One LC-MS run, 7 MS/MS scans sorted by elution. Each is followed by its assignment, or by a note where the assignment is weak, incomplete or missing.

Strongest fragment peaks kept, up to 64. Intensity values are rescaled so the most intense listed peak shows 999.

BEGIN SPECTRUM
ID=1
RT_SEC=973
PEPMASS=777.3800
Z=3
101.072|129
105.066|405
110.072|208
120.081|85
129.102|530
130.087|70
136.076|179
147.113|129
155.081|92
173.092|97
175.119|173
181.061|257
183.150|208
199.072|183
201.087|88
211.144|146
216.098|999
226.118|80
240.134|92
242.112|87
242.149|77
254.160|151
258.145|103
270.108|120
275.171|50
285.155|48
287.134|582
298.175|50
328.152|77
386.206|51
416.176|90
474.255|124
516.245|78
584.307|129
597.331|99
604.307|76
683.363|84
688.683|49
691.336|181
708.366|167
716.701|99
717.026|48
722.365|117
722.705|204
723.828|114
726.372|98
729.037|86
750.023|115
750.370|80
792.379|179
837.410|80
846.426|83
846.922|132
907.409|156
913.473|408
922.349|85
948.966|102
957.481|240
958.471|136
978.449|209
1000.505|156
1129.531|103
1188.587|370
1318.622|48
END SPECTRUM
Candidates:
1. SQAEPLSGNKEPLADTSSNQQK isolated at M+1 (prob. 90%)
Interpreted peaks:
| m/z | ion |
|---|---|
| 101.07 | Imm-Q |
| 129.10 | y1-H2O |
| 130.09 | y1-NH3 |
| 147.11 | y1 |
| 199.07 | b2-NH3 |
| 216.10 | b2 |
| 258.15 | y2-NH3 |
| 270.11 | b3-NH3 |
| 275.17 | y2 |
| 287.13 | b3 |
| 298.18 | internal-PLS |
| 386.21 | y3-NH3 |
| 416.18 | b4 |
| 597.33 | internal-PLSGNK |
| 604.31 | y5 |
| 691.34 | y6 |
| 792.38 | y7 |
| 907.41 | y8 |
| 948.97 | y18-NH3²⁺ |
| 957.48 | y18²⁺ |
| 978.45 | y9 |
| 1188.59 | y11 |

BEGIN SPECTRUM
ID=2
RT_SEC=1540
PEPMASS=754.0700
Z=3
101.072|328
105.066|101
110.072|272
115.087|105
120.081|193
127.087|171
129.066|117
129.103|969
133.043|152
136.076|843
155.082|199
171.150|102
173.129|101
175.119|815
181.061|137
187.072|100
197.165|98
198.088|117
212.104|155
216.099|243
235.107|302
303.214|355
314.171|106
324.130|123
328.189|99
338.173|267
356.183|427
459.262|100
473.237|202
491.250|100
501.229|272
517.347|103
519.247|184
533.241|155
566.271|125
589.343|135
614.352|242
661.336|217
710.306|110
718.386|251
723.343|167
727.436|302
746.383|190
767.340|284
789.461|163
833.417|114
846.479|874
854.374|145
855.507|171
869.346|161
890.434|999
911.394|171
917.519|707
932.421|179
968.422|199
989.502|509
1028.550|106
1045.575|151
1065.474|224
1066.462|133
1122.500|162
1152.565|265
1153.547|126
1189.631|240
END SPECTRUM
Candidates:
1. KTAAELLQSQ[+0.9840]GSQAGGSQTLKR (prob. 55%)
2. KTAAELLQSQGSQAGGSQTLKR isolated at M+1 (prob. 35%)
3. KTAAELLQ[+0.9840]SQGSQAGGSQTLKR (prob. 10%)
Interpreted peaks (first sequence):
| m/z | ion |
|---|---|
| 101.07 | Imm-Q |
| 175.12 | y1 |
| 303.21 | y2 |
| 314.17 | internal-AEL |
| 459.26 | y9²⁺ |
| 517.35 | y4 |
| 614.35 | b6 |
| 727.44 | b7 |
| 789.46 | y7 |
| 846.48 | y8 |
| 917.52 | y9 |
| 1028.55 | y10-NH3 |
| 1045.58 | y10 |
| 1189.63 | y12 |

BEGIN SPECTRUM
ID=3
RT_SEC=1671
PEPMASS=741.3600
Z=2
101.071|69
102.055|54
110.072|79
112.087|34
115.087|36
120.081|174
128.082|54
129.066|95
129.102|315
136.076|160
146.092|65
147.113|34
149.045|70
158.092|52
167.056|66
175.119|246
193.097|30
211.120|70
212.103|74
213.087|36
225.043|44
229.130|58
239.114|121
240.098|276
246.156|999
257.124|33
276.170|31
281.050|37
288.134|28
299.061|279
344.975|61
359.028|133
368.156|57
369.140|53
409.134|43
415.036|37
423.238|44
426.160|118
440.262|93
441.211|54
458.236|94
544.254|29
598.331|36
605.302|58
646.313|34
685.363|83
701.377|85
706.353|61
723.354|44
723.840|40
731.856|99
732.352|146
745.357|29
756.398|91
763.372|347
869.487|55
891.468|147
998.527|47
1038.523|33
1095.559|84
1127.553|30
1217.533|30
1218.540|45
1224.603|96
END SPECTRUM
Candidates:
1. QQEGFKGTFPDAR isolated at M+1 (prob. 90%)
Interpreted peaks:
| m/z | ion |
|---|---|
| 101.07 | a1 |
| 102.06 | Imm-E |
| 112.09 | Imm-R-NH3 |
| 120.08 | Imm-F |
| 158.09 | y1-NH3 |
| 175.12 | y1 |
| 213.09 | internal-PD |
| 229.13 | a2 |
| 239.11 | b2-H2O |
| 240.10 | b2-NH3 |
| 246.16 | y2 |
| 257.12 | b2 |
| 276.17 | internal-FK |
| 368.16 | b3-H2O |
| 369.14 | b3-NH3 |
| 426.16 | b4-NH3 |
| 441.21 | y4-NH3 |
| 458.24 | y4 |
| 605.30 | y5 |
| 706.35 | y6 |
| 731.86 | precursor-H2O²⁺ |
| 732.35 | precursor-NH3²⁺ |
| 745.36 | y7-H2O |
| 763.37 | y7 |
| 891.47 | y8 |
| 1095.56 | y10 |
| 1218.54 | b11-NH3 |
| 1224.60 | y11 |

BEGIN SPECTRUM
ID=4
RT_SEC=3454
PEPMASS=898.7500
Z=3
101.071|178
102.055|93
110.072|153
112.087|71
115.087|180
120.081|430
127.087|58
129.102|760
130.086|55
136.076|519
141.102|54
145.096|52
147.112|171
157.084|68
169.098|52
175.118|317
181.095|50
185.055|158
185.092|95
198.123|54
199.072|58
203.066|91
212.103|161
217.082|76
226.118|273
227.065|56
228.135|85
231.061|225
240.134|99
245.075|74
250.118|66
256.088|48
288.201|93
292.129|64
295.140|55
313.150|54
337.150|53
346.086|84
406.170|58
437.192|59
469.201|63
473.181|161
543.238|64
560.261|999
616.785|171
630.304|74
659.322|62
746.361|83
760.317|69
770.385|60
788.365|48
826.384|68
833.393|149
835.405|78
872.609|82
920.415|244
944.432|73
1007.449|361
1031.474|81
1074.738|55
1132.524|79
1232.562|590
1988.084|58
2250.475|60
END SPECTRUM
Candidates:
1. TTTPNM[+15.9949]NPAINYQPQSSSSVPC[+57.0215]QR (prob. 90%)
Interpreted peaks:
| m/z | ion |
|---|---|
| 101.07 | Imm-Q |
| 112.09 | Imm-R-NH3 |
| 136.08 | Imm-Y |
| 141.10 | internal-PA-CO |
| 169.10 | internal-PA |
| 175.12 | y1 |
| 185.09 | b2-H2O |
| 198.12 | internal-QP-CO |
| 212.10 | internal-PN |
| 226.12 | internal-QP |
| 228.14 | internal-IN |
| 292.13 | internal-YQ |
| 295.14 | internal-TPN-H2O |
| 313.15 | internal-TPN |
| 406.17 | internal-NYQ |
| 473.18 | internal-PNM[+15.9949]N |
| 543.24 | y4-NH3 |
| 560.26 | y4 |
| 616.79 | y11²⁺ |
| 659.32 | y5 |
| 746.36 | y6 |
| 833.39 | y7 |
| 920.42 | y8 |
| 944.43 | b9 |
| 1007.45 | y9 |
| 1232.56 | y11 |

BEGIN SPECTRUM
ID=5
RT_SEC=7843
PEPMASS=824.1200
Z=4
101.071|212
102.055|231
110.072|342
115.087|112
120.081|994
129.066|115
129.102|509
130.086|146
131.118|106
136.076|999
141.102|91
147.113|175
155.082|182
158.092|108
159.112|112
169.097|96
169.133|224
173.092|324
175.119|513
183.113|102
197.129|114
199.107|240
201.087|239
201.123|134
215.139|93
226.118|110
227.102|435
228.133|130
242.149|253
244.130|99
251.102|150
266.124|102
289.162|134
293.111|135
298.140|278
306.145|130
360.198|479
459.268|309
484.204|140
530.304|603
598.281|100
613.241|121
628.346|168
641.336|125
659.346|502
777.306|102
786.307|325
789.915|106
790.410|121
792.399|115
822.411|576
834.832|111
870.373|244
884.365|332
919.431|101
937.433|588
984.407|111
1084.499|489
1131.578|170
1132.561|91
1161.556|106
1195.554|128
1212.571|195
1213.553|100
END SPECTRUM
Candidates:
1. AEPEAGEEQAGDDRDSGGPVLQFDYEAVANR isolated at M+1 (prob. 75%)
2. AEPEAGEEQ[+0.9840]AGDDRDSGGPVLQFDYEAVANR (prob. 10%)
Interpreted peaks (first sequence):
| m/z | ion |
|---|---|
| 101.07 | Imm-Q |
| 102.06 | Imm-E |
| 120.08 | Imm-F |
| 129.07 | internal-AG |
| 136.08 | Imm-Y |
| 155.08 | internal-GP |
| 158.09 | y1-NH3 |
| 169.13 | internal-PV-CO |
| 173.09 | a2 |
| 175.12 | y1 |
| 197.13 | internal-PV |
| 199.11 | internal-EP-CO |
| 201.09 | b2 |
| 227.10 | internal-EP |
| 242.15 | internal-LQ |
| 289.16 | y2 |
| 293.11 | internal-YE |
| 298.14 | b3 |
| 360.20 | y3 |
| 459.27 | y4 |
| 484.20 | internal-PEAGE |
| 530.30 | y5 |
| 613.24 | internal-PEAGEE |
| 641.34 | y6-H2O |
| 659.35 | y6 |
| 777.31 | b15-NH3²⁺ |
| 822.41 | y7 |
| 919.43 | y17²⁺ |
| 937.43 | y8 |
| 984.41 | b20²⁺ |
| 1084.50 | y9 |
| 1212.57 | y10 |

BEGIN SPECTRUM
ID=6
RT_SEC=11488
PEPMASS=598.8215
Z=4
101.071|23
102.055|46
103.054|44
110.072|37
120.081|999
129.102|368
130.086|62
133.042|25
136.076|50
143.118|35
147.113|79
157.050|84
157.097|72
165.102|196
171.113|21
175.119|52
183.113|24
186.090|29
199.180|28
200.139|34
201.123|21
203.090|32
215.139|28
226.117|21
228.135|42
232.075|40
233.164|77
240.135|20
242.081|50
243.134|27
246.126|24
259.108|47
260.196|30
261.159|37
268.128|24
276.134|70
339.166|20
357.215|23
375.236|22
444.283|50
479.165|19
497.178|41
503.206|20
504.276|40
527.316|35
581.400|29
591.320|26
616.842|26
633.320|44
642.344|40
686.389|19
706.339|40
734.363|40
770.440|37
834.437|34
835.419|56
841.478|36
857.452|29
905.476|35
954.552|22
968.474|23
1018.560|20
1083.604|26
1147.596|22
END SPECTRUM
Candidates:
1. FQGVAC[+57.0215]LDKLIELAKDM[+15.9949]PSLK (prob. 99%)
Interpreted peaks:
| m/z | ion |
|---|---|
| 101.07 | Imm-Q |
| 102.06 | Imm-E |
| 120.08 | Imm-F |
| 129.10 | y1-H2O |
| 130.09 | y1-NH3 |
| 133.04 | Imm-C(cam) |
| 143.12 | internal-VA-CO |
| 147.11 | y1 |
| 157.10 | internal-GV |
| 171.11 | internal-VA |
| 183.11 | internal-SL-H2O |
| 200.14 | internal-AK |
| 201.12 | internal-SL |
| 215.14 | internal-IE-CO |
| 228.14 | internal-GVA |
| 232.08 | internal-AC[+57.0215] |
| 243.13 | internal-IE |
| 259.11 | b2-NH3 |
| 260.20 | y2 |
| 276.13 | b2 |
| 357.22 | internal-LDK |
| 444.28 | y4 |
| 527.32 | y5-CH4SO |
| 591.32 | y5 |
| 642.34 | y6-CH4SO |
| 706.34 | y6 |
| 770.44 | y7-CH4SO |
| 834.44 | y7 |
| 841.48 | y8-CH4SO |
| 905.48 | y8 |
| 1018.56 | y9 |
| 1083.60 | y10-CH4SO |
| 1147.60 | y10 |

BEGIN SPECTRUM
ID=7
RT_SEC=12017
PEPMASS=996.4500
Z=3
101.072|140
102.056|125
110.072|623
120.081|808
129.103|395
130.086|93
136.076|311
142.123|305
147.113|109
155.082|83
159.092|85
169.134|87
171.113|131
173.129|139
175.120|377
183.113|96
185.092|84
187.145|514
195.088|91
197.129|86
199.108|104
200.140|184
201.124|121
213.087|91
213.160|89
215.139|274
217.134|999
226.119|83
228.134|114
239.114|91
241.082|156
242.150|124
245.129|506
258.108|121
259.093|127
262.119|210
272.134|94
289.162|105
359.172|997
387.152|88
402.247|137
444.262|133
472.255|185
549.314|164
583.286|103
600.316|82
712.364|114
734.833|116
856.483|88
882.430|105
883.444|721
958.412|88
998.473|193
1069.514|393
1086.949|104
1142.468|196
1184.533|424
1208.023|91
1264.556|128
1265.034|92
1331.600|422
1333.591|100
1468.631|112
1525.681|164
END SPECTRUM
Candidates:
1. ITPFNLQEEMEEGHFDADGNYFLNR isolated at M+1 (prob. 80%)
Interpreted peaks:
| m/z | ion |
|---|---|
| 101.07 | Imm-Q |
| 102.06 | Imm-E |
| 110.07 | Imm-H |
| 120.08 | Imm-F |
| 136.08 | Imm-Y |
| 171.11 | internal-TP-CO |
| 175.12 | y1 |
| 187.15 | a2 |
| 195.09 | internal-GH |
| 197.13 | b2-H2O |
| 199.11 | internal-TP |
| 200.14 | internal-NL-CO |
| 215.14 | b2 |
| 217.13 | internal-PF-CO |
| 228.13 | internal-NL |
| 241.08 | internal-EE-H2O |
| 242.15 | internal-LQ |
| 245.13 | internal-PF |
| 258.11 | internal-QE |
| 259.09 | internal-EE |
| 262.12 | internal-FN |
| 272.13 | y2-NH3 |
| 289.16 | y2 |
| 359.17 | internal-PFN |
| 387.15 | internal-QEE |
| 402.25 | y3 |
| 472.26 | internal-PFNL |
| 549.31 | y4 |
| 600.32 | internal-PFNLQ |
| 734.83 | y12²⁺ |
| 883.44 | y7 |
| 998.47 | y8 |
| 1069.51 | y9 |
| 1086.95 | y18²⁺ |
| 1142.47 | y19-NH3²⁺ |
| 1184.53 | y10 |
| 1264.56 | y21²⁺ |
| 1331.60 | y11 |
| 1525.68 | y13 |

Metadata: Organism(s): Homo sapiens. Recorded for this sample: material: peripheral blood mononuclear cells; treatment: untreated control; extract: nuclear proteins; method: Q Exactive LC-MS/MS. enzyme=trypsin. The spectra were recorded with HCD fragmentation.